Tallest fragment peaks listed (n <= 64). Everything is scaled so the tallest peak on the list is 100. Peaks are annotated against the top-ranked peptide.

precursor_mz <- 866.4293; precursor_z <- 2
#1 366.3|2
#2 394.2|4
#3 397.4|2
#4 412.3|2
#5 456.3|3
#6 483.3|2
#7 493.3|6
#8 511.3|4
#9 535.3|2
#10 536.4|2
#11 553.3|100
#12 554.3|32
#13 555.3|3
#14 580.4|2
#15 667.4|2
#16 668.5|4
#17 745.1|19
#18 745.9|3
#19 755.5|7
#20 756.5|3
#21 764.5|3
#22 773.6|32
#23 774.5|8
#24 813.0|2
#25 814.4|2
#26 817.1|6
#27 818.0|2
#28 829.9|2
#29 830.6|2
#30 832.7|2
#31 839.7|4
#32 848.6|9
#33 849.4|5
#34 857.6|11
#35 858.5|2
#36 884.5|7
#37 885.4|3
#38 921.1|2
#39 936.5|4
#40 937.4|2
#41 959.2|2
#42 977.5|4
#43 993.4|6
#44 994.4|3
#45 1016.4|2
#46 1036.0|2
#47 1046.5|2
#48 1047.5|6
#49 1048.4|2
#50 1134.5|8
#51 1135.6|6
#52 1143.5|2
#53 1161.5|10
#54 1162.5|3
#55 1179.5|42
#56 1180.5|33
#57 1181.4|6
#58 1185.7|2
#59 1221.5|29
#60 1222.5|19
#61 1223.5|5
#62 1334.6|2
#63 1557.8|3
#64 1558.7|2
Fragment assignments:
y4: 456.3
y5 +P: 553.3
y7 +SD: 755.5
y8 +E: 884.5
y9 +Y: 1047.5
y10 +S: 1134.5
y11 +S: 1221.5
y12 +I: 1334.6
y14(2+) +PG: 745.1
y15(2+) +G: 773.6
y16(2+) +S: 817.1
b6: 511.3
b9 +SSY: 848.6
b10 +E: 977.5
b12 +SD: 1179.5
b16: 1557.8
y5-H2O: 535.3
y5-NH3: 536.4
b6-H2O: 493.3
b11-H2O: 1046.5
b12-H2O: 1161.5
a6: 483.3
parent-H2O(2+): 857.6
y5 iso1: 554.3
y7 iso1: 756.5
b9 iso1: 849.4
y8 iso1: 885.4
y9 iso1: 1048.4
y10 iso1: 1135.6
b12 iso1: 1180.5
y11 iso1: 1222.5
b16 iso1: 1558.7
Top hit: VSGPGISSYESDPPALR
Confidence: 99%
PTMs: none | Theoretical neutral mass: 1730.8475 Da | Precursor neutral mass: 1730.844 Da | Order not shown by the fragments: P4-G5, S11-D12, P14-L16

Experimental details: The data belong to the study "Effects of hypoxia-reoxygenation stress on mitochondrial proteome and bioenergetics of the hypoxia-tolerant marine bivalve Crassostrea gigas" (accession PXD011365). Taxonomy: Magallana gigas. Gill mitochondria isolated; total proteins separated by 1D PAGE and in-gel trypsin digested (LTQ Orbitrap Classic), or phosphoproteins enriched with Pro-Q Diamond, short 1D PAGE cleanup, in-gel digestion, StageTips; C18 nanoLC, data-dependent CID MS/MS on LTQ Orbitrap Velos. Sample conditions: material: gill mitochondria; extract: phosphoprotein-enriched mitochondrial proteins. enzyme=trypsin. MS2 resolution: low (0.5 m/z tolerance).